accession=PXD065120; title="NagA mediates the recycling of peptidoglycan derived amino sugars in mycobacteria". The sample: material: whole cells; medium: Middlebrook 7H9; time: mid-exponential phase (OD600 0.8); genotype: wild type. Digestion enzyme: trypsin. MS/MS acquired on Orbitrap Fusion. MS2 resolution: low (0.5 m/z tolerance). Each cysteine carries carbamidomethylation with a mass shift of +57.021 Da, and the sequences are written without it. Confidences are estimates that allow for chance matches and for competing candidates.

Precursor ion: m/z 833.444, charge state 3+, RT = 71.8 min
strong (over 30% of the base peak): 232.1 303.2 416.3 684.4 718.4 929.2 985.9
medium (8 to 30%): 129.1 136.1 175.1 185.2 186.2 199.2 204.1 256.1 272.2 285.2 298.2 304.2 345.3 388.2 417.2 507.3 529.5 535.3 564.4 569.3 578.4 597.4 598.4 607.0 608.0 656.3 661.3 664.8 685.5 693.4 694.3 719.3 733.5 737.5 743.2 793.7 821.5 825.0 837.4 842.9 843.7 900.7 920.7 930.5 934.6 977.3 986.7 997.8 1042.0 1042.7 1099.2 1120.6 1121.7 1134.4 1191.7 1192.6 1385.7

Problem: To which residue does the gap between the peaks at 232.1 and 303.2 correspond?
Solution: For a gap of 71.1, the match is alanine (A), with residue mass 71.0.

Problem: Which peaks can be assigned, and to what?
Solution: 175.1 [y1 +R], 304.2 [y2 +E], 684.4 [y6], 821.5 [y7 +H], 934.6 [y8 +L], 1120.6 [y10 +GE], 1191.7 [y11 +A], 664.8 [y12²⁺ +H], 1385.7 [y13 +G], 693.4 [y13²⁺], 743.2 [y14²⁺ +V], 842.9 [y16²⁺ +TV], 900.7 [y17²⁺ +D], 929.2 [y18²⁺ +G], 985.9 [y19²⁺ +I], 1134.4 [y22²⁺ +AIL], 232.1 [b2 +CA], 303.2 [b3 +A], 416.3 [b4 +I], 529.5 [b5 +L], 718.4 [b15²⁺], 569.3 [y5-H2O], 285.2 [b3-H2O], 204.1 [a2], 388.2 [a4], 1042.0 [y20²⁺ or b21²⁺], 685.5 [y6 iso1], 1121.7 [y10 iso1], 1192.6 [y11 iso1]

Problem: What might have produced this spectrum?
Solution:
1. CAAILIGDTVVGHAGELHPAVIER [confident, 99%]

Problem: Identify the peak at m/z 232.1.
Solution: m/z 232.1 corresponds to b2, i.e. the first 2 residues (CA), charge 1+.

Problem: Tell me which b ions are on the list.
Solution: b2, b3, b4, b5 and b15.